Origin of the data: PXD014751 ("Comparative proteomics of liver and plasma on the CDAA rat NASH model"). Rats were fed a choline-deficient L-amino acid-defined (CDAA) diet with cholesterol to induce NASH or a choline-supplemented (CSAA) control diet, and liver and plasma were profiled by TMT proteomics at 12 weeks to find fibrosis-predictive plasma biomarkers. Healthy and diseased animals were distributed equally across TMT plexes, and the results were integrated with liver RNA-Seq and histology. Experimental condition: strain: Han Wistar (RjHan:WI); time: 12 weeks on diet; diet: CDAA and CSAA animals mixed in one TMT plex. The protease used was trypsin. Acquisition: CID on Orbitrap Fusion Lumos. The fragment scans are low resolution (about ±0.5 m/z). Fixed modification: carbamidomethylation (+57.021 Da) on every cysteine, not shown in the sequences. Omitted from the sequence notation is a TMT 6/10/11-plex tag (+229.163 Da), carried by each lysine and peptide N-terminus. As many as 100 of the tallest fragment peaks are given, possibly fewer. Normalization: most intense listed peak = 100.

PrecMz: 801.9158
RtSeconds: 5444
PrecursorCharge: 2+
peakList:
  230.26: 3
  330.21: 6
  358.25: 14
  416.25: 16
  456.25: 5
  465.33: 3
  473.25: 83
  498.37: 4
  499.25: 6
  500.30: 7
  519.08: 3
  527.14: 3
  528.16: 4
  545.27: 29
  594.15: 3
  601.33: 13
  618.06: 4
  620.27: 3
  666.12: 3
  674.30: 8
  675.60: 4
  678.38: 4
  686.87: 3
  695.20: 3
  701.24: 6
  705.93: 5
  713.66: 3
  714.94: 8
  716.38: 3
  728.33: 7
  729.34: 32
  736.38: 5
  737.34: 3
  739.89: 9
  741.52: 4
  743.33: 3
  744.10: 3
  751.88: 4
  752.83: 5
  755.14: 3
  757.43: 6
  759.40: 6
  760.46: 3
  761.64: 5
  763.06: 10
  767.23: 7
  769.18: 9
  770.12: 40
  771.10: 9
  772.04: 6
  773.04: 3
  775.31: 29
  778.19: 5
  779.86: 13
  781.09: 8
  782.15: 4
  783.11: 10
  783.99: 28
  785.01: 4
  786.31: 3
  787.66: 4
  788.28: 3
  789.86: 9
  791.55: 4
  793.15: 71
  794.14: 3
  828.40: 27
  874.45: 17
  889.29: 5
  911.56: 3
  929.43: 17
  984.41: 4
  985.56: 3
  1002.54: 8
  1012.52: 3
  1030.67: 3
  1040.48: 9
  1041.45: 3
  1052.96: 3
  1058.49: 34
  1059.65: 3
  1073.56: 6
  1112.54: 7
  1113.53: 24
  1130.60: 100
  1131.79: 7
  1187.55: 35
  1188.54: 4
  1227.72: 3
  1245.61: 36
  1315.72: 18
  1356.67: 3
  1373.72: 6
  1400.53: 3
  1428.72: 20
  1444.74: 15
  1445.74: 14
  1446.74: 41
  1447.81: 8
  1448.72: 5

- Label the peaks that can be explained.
  1130.60 y9, 473.25 b2, 793.15 p-H2O²⁺, 1245.61 y10, 1187.55 b8, 1058.49 b7, 729.34 b4, 775.31 y6, 545.27 y4, 828.40 b5, 1113.53 y9-NH3, 1428.72 b10, 1315.72 b9, 929.43 b6, 874.45 y7, 416.25 y3, 358.25 b1, 601.33 b3, 1040.48 b7-H2O, 674.30 y5, 1002.54 y8, 1112.54 y9-H2O, 1131.79 y9 M+1, 330.21 a1, 757.43 y6-H2O, 456.25 b2-NH3, 984.41 y8-H2O, 1188.54 b8 M+1, 1059.65 b7 M+1, 911.56 b6-H2O

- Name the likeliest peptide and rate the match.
  QDQQVTEEQLR [0.99]

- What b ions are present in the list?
  b1, b2, b3, b4, b5, b6, b7, b8, b9 and b10.